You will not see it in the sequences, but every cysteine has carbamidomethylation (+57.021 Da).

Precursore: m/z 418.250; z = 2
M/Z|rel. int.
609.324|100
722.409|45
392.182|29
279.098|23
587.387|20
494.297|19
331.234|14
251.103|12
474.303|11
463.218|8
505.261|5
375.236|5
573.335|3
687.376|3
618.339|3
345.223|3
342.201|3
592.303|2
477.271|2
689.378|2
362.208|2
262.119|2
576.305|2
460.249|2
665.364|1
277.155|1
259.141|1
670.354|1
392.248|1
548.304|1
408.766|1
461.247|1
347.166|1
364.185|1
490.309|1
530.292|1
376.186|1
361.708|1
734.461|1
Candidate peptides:
* LIDYLAK, very high
PTMs: none; Molecular formula: C40H66N8O11; Monoisotopic mass: 834.4851 Da; Explained intensity: 79%; Backbone bonds with an ion: 4 of 6; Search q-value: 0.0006; Taxon: Myxococcus xanthus; Neutral mass: 834.485 Da; Stretches of unproven order: L5-K7
Peak identities: 609.324 = y5 | 722.409 = y6 | 392.182 = int IDY | 279.098 = int DY | 494.297 = y4 | 331.234 = y3 | 251.103 = int DY-CO | 463.218 = int DYLA | 505.261 = b4 | 342.201 = b3 | 592.303 = y5-NH3 | 477.271 = y4-NH3 | 277.155 = int YL | 361.708 = y6^2+
Probably co-isolated: FNLDVAR (2+, m/z 417.73): 262.119 = b2 | 345.223 = y3 | 460.249 = y4 | 573.335 = y5 | 687.376 = y6

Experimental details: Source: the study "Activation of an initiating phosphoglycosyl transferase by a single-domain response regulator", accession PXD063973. The sample was obtained from Myxococcus xanthus DK 1622. Recorded for this sample: strain: DK1622 background; material: cells. Proteins were cut into peptides with trypsin. Acquisition details: instrument Orbitrap Exploris 480, fragmentation HCD.